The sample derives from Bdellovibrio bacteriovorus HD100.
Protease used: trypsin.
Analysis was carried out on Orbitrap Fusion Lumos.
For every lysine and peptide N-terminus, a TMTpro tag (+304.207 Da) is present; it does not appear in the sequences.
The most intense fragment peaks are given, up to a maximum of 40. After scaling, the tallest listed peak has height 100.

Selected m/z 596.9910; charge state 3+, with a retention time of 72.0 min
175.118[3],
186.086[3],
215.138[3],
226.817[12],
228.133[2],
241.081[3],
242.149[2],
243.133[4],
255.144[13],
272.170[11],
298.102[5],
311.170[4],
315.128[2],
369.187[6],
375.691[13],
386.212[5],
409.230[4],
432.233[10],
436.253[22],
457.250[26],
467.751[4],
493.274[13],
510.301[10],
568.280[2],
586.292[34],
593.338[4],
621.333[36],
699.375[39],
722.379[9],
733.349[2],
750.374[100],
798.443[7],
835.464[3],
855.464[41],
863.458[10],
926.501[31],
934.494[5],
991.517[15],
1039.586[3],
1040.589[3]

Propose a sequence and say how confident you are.
MGQEIAGVIEANPR (99%)

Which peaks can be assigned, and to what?
175.118 [y1]; 186.086 [int. GQ]; 215.138 [int. EI-CO]; 228.133 [int. AGV]; 242.149 [int. IAG]; 243.133 [int. EI]; 255.144 [y2-NH3]; 272.170 [y2]; 315.128 [int. GQE]; 369.187 [y3-NH3]; 386.212 [y3]; 436.253 [b1]; 457.250 [y4]; 493.274 [b2]; 568.280 [y5-H2O]; 586.292 [y5]; 593.338 [a3]; 621.333 [b3]; 699.375 [y6]; 722.379 [a4]; 733.349 [b4-NH3]; 750.374 [b4]; 798.443 [y7]; 835.464 [a5]; 855.464 [y8]; 863.458 [b5]; 926.501 [y9]; 934.494 [b6]; 991.517 [b7]; 1039.586 [y10]; 1040.589 [y10 13C]

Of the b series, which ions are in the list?
b1, b2, b3, b4, b5, b6 and b7.

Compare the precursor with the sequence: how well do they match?
Expected m/z 596.9914; deviation -0.7 ppm.

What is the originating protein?
4-hydroxy-tetrahydrodipicolinate reductase (dapB, Q6MRM8), residues 15 to 28.

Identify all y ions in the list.
y1, y2, y3, y4, y5, y6, y7, y8, y9 and y10.